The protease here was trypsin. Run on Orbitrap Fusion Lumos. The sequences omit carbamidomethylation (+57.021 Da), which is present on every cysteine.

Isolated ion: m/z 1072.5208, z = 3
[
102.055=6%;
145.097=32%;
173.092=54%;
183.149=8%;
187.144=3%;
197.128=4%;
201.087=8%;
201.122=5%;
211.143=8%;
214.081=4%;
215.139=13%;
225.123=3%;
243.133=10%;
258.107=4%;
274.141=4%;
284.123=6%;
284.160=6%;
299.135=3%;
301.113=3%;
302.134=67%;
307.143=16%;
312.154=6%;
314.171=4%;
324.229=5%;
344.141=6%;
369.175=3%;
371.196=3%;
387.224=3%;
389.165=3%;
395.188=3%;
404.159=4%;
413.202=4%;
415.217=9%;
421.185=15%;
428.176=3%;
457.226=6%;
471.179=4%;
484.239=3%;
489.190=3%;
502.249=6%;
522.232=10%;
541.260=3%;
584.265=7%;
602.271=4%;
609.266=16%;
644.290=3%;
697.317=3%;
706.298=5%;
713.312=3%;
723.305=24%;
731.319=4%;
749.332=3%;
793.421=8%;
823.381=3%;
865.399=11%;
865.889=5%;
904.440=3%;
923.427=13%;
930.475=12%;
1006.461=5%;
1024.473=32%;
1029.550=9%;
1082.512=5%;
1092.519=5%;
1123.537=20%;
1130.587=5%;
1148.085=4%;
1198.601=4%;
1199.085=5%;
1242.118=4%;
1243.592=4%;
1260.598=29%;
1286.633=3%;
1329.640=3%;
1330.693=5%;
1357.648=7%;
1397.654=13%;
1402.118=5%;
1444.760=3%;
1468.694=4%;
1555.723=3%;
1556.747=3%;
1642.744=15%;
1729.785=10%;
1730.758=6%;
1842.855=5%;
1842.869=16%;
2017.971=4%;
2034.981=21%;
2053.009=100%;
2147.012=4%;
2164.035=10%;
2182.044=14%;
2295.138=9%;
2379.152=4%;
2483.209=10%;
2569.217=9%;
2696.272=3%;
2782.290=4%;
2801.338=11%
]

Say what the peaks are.
| m/z | ion |
|---|---|
| 307.143 | y2 |
| 421.185 | y3 |
| 522.232 | y4 |
| 609.266 | y5 |
| 723.305 | y6 |
| 923.427 | y8 |
| 1024.473 | y9 |
| 1123.537 | y10 |
| 1397.654 | y12 |
| 1468.694 | y13 |
| 1555.723 | y14 |
| 1642.744 | y15 |
| 1729.785 | y16 |
| 865.399 | y16++ |
| 1842.869 | y17 |
| 2053.009 | y19 |
| 2182.044 | y20 |
| 2295.138 | y21 |
| 1198.601 | y22++ |
| 2483.209 | y23 |
| 1242.118 | y23++ |
| 1357.648 | y26++ |
| 2801.338 | y27 |
| 173.092 | b2 |
| 302.134 | b3 |
| 415.217 | b4 |
| 502.249 | b5 |
| 1260.598 | b13 |
| 404.159 | y3-NH3 |
| 1006.461 | y9-H2O |
| 2034.981 | y19-H2O |
| 2164.035 | y20-H2O |
| 1082.512 | y20-H2O++ |
| 2379.152 | y22-NH3 |
| 2696.272 | y26-H2O |
| 284.123 | b3-H2O |
| 484.239 | b5-H2O |
| 541.260 | b6-H2O |
| 145.097 | a2 |
| 274.141 | a3 |
| 387.224 | a4 |
| 183.149 | PI-CO internal |
| 187.144 | TL-CO internal |
| 197.128 | TL-H2O internal |
| 201.087 | AE internal |
| 201.122 | LS internal |
| 211.143 | PI internal |
| 215.139 | TL internal |
| 225.123 | EL-H2O internal |
| 243.133 | EL internal |
| 314.171 | AEL internal |
| 324.229 | PII internal |
| 102.055 | imm. E |

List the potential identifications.
TAELSGSSSTLEPIISSSAHHVTTVNSTNCK [99%]